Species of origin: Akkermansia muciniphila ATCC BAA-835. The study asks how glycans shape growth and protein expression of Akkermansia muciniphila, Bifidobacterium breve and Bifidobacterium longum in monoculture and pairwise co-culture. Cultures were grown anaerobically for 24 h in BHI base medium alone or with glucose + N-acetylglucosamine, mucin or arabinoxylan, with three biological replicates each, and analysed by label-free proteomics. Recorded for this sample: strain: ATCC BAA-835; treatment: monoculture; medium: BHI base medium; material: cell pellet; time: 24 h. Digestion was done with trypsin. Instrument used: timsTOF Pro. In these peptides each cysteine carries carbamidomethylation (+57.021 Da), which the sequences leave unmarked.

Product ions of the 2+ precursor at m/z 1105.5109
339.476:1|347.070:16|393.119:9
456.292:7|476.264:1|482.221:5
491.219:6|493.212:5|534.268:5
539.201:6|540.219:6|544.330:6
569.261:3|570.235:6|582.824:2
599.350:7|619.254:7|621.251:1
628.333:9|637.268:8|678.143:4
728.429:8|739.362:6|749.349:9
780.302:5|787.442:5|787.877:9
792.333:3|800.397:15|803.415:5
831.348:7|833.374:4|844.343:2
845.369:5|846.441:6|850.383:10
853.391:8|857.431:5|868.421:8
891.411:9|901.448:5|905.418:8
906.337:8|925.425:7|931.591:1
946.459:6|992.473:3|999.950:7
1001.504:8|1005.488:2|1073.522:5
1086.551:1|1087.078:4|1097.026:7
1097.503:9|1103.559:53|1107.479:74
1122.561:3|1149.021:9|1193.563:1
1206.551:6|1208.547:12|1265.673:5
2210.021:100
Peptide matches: {"LVLEDETGFVPCTPLGCM[Oxidation]R": "90%"}
Theoretical neutral mass: 2209.0217 Da; Precursor mass error: -6.6 ppm; Explained intensity: 50%; Bonds covered: 7 of 18; Protein: Bifunctional protein FolD (folD, B2UM17); Precursor neutral mass: 2209.007 Da; Order not fixed by the main ion series: L1-T7, P11-C12, P14-L15, G16-R19
Ions assigned: 539.201: y4+, 749.349: y6+, 850.383: y7+, 1107.479: y9+, 1206.551: y10+, 800.397: b7+, 857.431: b8+, 1103.559: b10+, 833.374: y7-NH3+, 1073.522: precursor-CH4SO++, 1097.026: precursor-NH3++, 2210.021: precursor+